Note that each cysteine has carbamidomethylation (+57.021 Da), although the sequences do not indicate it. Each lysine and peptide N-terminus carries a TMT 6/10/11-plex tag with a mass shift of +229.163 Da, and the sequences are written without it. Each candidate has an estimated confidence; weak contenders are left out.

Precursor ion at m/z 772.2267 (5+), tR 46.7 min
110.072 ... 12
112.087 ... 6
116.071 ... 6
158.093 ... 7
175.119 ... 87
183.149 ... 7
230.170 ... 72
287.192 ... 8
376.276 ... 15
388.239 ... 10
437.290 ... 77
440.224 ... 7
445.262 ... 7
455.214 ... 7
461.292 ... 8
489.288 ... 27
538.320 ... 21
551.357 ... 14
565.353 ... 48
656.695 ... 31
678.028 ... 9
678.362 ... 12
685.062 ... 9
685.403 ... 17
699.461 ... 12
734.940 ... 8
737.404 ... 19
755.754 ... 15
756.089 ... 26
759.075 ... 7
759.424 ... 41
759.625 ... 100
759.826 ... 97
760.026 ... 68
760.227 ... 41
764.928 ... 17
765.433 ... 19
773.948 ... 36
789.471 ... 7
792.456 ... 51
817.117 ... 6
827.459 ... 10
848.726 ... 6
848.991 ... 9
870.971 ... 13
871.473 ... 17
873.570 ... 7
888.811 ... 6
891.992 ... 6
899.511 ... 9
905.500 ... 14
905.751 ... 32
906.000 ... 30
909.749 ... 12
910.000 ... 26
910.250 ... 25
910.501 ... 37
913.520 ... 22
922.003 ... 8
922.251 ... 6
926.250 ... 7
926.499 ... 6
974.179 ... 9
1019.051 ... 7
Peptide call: GTTPVSKPLEDIEARPDM(ox)QLESDLKLDR, 0.99
Mods: oxidation on M18
Elemental formula: C158[13C]12H285N40[15N]3O55S
Monoisotopic mass: 3856.0861 Da
Mass error: +2.9 ppm
Intensity explained: 63%
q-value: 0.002
Protein match: Supervillin (Svil, Q8K4L3)
Precursor neutral mass: 3856.097 Da
Peak annotations: 112.087 imm(R-17), 158.093 y1-17, 175.119 y1, 230.170 tag ion, 287.192 b1, 388.239 b2, 437.290 y5^2+, 440.224 internal ARPD, 455.214 internal PLED, 461.292 a3, 489.288 b3, 538.320 y7^2+, 565.353 b7^2+, 678.028 y15^3+, 678.362 y15^3+ iso1, 685.062 b15^3+, 685.403 b5, 699.461 internal DLKL, 734.940 b10^2+, 755.754 b17^3+, 756.089 b17^3+ iso1, 759.424 prec-64^5+, 759.625 prec-64^5+ iso1, 759.826 prec-64^5+ iso2, 760.026 prec-64^5+ iso3, 792.456 b11^2+, 848.991 b12^2+, 873.570 y5, 913.520 b13^2+

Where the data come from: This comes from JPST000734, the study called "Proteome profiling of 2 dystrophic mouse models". Organism(s): Mus musculus. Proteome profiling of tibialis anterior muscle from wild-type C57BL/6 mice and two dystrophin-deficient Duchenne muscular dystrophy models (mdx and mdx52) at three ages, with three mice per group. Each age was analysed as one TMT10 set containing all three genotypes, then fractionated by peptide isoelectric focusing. Conditions of this sample: strain: C57BL/6 background; material: tibialis anterior muscle; health: mixed: healthy and Duchenne muscular dystrophy models; multiplexed genotypes: wild type, mdx, mdx52 (3 mice each); fraction: IEF fraction 45. The proteins underwent trypsin digestion. Fragmentation was carried out by HCD, with Q Exactive as the instrument.